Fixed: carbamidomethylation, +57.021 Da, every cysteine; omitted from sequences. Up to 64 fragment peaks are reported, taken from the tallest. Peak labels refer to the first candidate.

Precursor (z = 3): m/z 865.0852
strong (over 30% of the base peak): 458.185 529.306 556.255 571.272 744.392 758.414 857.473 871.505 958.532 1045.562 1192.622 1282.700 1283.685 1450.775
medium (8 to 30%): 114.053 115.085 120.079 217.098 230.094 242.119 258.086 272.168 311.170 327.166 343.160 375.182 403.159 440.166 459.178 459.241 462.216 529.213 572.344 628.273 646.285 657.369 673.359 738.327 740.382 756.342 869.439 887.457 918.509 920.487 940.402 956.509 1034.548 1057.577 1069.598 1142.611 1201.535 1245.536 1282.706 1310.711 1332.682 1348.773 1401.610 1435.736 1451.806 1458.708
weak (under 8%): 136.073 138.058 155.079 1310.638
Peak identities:
758.414  y7
529.306  y5
1045.562  y10
958.532  y9
1192.622  y11
871.505  y8
556.255  int. PCLGQ
756.342  b7
657.369  y6
120.079  imm(F)
440.166  b4-H2O
1401.610  b14
628.273  b6
738.327  b7-H2O
1435.736  y14
1245.536  b12
940.402  b9
327.166  int. TQP
Hits:
1. EAPCLGQPSM[Oxidation]ASGVFSSLTQPSVAR [99%]
Mods: oxidation on M10
Elemental formula: C109H177N31O38S2
Monoisotopic mass: 2592.2312 Da
Precursor mass error: +1.0 ppm
Matched intensity: 41%
Cleavages seen: 12 of 24
Order not fixed by the main ion series: E1-G6, P8-S9, M10-A11, G13-V14, P21-R25

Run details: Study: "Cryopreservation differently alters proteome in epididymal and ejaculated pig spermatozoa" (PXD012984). The specimen is from Sus scrofa domesticus. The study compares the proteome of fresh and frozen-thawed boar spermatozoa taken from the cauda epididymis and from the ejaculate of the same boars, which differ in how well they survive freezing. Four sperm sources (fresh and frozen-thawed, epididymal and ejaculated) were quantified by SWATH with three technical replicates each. Sample details: material: spermatozoa. The protease used was trypsin. Spectra from TripleTOF 5600.